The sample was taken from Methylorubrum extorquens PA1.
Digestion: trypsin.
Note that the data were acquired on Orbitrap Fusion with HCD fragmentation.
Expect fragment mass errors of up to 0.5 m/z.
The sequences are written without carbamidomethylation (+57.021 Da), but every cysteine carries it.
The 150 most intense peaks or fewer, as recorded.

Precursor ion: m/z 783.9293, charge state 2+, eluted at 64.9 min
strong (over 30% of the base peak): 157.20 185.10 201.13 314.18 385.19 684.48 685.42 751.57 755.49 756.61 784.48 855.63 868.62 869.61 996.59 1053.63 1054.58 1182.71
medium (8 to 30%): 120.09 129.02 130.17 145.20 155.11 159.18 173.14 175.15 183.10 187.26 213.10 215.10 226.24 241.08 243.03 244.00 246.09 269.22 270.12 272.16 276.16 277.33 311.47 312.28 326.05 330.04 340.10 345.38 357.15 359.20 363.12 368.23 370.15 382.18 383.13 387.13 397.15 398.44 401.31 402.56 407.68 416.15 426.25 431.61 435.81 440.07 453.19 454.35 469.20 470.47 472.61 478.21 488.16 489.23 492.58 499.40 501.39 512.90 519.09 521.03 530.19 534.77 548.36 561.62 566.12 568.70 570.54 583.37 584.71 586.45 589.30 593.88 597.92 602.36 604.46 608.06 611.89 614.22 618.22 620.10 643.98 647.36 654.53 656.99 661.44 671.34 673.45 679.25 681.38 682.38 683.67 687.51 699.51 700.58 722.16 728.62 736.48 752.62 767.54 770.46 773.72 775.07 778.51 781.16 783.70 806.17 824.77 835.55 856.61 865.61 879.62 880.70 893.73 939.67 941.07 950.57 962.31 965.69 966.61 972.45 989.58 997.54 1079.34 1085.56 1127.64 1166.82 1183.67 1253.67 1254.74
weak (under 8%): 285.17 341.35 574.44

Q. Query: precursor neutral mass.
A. The expression (m/z − 1.00728) × 2 evaluates to 1565.844 Da.

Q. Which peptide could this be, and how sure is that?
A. ALEAEGGALAPVELAR (near certain)

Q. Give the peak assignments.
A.
175.15 y1 +R
359.20 y3 +LA
684.48 y6 +PVE
755.49 y7 +A
868.62 y8 +L
939.67 y9 +A
996.59 y10 +G
1053.63 y11 +G
1182.71 y12 +E
1253.67 y13 +A
185.10 b2 +AL
314.18 b3 +E
385.19 b4 +A
341.35 y3-H2O
681.38 b8-H2O
157.20 a2
775.07 parent-H2O²⁺
685.42 y6 13C
756.61 y7 13C
869.61 y8 13C
997.54 y10 13C
1054.58 y11 13C
1183.67 y12 13C
1254.74 y13 13C

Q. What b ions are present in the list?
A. b2, b3 and b4.

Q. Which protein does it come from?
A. Nucleoside triphosphate pyrophosphatase (maf, A0AAX3WJJ6), residues 44 to 59; number of other genes with the same peptide: 1.

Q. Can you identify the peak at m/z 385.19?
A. That peak, m/z 385.19, is b4: the first 4 residues (ALEA), charge 1+.